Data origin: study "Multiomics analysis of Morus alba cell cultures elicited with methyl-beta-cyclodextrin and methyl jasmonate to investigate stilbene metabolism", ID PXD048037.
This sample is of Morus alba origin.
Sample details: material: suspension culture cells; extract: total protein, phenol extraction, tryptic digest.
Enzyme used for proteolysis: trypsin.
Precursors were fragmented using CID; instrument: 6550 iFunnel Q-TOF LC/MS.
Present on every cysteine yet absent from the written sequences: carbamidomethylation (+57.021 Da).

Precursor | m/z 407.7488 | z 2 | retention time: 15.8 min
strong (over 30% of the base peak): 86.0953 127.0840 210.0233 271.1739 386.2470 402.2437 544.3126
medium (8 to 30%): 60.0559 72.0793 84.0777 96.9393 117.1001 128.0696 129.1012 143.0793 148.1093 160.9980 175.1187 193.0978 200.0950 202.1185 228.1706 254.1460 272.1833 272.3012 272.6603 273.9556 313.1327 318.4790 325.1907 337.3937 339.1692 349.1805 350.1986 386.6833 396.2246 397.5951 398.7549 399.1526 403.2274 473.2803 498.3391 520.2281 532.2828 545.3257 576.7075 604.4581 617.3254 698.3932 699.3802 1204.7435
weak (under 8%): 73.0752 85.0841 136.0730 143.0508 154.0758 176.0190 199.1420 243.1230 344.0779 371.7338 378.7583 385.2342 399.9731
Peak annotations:
175.1187	y1 +R
402.2437	y3 +LN
473.2803	y4 +A
228.1706	b2 +KV
325.1907	b3-NH3
396.2246	b4-NH3
72.0793	immonium V
86.0953	immonium L/I
Call: KVNALNR
Certainty: probable, 90%
Competing matches: none close
Modifications: none
Chemical formula: C34H63N13O10
Precursor error: +1.2 ppm
Matched intensity: 15%
Bonds covered: 4 of 6
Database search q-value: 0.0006
Source protein: DUF632 domain-containing protein (L484_026183, W9REC6)
Residues: 416-422